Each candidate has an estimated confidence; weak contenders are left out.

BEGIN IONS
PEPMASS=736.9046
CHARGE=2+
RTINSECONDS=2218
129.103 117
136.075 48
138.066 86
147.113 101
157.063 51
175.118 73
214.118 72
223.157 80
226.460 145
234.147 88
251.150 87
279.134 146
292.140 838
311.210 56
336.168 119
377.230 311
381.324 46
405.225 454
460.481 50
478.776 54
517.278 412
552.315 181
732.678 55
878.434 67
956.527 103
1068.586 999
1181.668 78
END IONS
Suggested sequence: PGHIPGAINVPWSK 0.90
Modifications: none; Molecular formula: C69H105N19O17; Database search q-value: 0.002; Measured neutral mass: 1471.795 Da
Labelled peaks: 129.103 (y(1)-18) | 147.113 (y(1)) | 214.118 (int. NV) | 223.157 (int. HI-28) | 234.147 (y(2)) | 251.150 (int. HI) | 292.140 (b(3)) | 377.230 (a(4)) | 405.225 (b(4)) | 478.776 (b(10)^2) | 517.278 (y(4)) | 552.315 (int. PGAINV) | 956.527 (b(10)) | 1068.586 (y(10)) | 1181.668 (y(11))

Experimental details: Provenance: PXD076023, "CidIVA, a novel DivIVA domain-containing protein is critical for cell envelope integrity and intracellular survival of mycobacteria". The sample: organism: Mycobacterium smegmatis; material: cell lysate immunoprecipitate; treatment: anti-FLAG pull-down; time: 12 h growth. The enzyme used for digestion was trypsin. Mass spectrometer: orbitrap. Fragmentation method: HCD.